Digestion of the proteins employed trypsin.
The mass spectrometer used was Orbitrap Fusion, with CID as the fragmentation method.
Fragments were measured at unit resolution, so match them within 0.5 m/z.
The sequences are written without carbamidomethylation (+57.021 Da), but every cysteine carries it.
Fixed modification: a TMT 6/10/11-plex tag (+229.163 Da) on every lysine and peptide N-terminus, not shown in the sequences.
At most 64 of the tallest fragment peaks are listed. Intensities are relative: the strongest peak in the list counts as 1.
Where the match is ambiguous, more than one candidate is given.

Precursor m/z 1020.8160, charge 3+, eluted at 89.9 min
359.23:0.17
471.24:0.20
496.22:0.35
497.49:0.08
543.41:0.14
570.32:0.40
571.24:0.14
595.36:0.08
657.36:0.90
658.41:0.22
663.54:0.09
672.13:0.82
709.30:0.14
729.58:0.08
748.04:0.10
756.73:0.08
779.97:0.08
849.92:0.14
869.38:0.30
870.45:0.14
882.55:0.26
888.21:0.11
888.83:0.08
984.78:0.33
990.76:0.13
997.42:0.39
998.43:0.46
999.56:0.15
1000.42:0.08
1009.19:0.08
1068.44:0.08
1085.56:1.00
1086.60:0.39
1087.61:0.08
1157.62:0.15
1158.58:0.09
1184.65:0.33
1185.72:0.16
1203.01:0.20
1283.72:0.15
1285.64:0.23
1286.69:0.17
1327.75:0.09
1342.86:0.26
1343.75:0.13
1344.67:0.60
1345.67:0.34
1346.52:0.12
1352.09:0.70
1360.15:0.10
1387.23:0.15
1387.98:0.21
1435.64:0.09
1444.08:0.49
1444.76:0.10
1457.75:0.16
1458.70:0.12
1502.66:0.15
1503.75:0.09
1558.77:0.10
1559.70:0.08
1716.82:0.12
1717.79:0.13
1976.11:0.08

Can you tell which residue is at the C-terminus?
It is arginine (R).

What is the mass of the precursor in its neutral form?
M = (m/z − 1.00728) × 3 = 3059.426 Da.

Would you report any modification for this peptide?
No modification to report.

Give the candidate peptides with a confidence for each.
{"IQVSPQDCQGCTLCVSECNVHALR": "99%"}

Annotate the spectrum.
359.23,y3+
496.22,y4+
595.36,y5+
709.30,y6+
869.38,y7+
998.43,y8+
1085.56,y9+
543.41,y9++
1184.65,y10+
1344.67,y11+
1457.75,y12+
729.58,y12++
1558.77,y13+
779.97,y13++
888.21,y15++
1203.01,y20++
471.24,b2+
570.32,b3+
657.36,b4+
882.55,b6+
997.42,b7+
1157.62,b8+
1285.64,b9+
1502.66,b11+
1716.82,b13+
1976.11,b15+
1352.09,b21++
1387.23,b22++
1444.08,b23++
1068.44,y9-NH3+
849.92,b13-H2O++
1342.86,b21-H2O++ or b10+
571.24,b3+ isotope
658.41,b4+ isotope
870.45,y7+ isotope
999.56,y8+ isotope
1086.60,y9+ isotope
1158.58,b8+ isotope
1185.72,y10+ isotope
1286.69,b9+ isotope
1345.67,y11+ isotope
1458.70,y12+ isotope
1503.75,b11+ isotope
1559.70,y13+ isotope
1717.79,b13+ isotope

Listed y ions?
y3, y4, y5, y6, y7, y8, y9, y10, y11, y12, y13, y15 and y20.